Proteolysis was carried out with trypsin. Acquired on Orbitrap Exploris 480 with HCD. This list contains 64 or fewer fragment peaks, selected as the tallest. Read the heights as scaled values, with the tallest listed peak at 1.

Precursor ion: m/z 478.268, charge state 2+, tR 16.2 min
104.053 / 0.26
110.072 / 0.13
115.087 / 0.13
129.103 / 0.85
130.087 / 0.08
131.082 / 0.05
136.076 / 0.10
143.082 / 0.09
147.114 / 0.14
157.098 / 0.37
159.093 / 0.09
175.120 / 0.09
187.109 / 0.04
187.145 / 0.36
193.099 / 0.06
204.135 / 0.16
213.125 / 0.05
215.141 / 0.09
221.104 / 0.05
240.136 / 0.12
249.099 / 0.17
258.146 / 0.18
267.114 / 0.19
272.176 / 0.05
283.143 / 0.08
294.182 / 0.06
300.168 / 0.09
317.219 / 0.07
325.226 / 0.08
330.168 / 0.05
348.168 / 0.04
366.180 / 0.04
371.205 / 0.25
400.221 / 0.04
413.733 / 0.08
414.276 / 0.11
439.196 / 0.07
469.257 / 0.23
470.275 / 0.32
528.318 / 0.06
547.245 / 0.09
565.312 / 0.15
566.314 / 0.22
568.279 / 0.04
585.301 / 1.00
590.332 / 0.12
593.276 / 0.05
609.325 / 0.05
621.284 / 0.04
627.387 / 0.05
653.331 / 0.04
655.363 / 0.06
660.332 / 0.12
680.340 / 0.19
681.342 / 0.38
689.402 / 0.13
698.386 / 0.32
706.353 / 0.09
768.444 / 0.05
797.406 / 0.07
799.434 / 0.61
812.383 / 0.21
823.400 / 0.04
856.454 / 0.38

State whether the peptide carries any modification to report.
The answer is no.

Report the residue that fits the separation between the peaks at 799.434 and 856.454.
Subtraction gives 57.020, which matches the residue mass of glycine (G) (57.021).

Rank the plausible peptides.
VGGDVNPLGK
Match probability: 99%

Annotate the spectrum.
129.103 -> a2, 130.087 -> y1-NH3, 147.114 -> y1, 157.098 -> b2, 187.109 -> y2-NH3, 204.135 -> y2, 317.219 -> y3, 400.221 -> y8++, 414.276 -> y4, 469.257 -> p-H2O++, 528.318 -> y5, 627.387 -> y6, 799.434 -> y8, 856.454 -> y9

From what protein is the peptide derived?
Aldehyde:ferredoxin oxidoreductase, tungsten-containing (aor, Q72CV4, Nitratidesulfovibrio vulgaris), residues 455 to 464.

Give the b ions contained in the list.
b2.

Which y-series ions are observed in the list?
y1, y2, y3, y4, y5, y6, y8 and y9.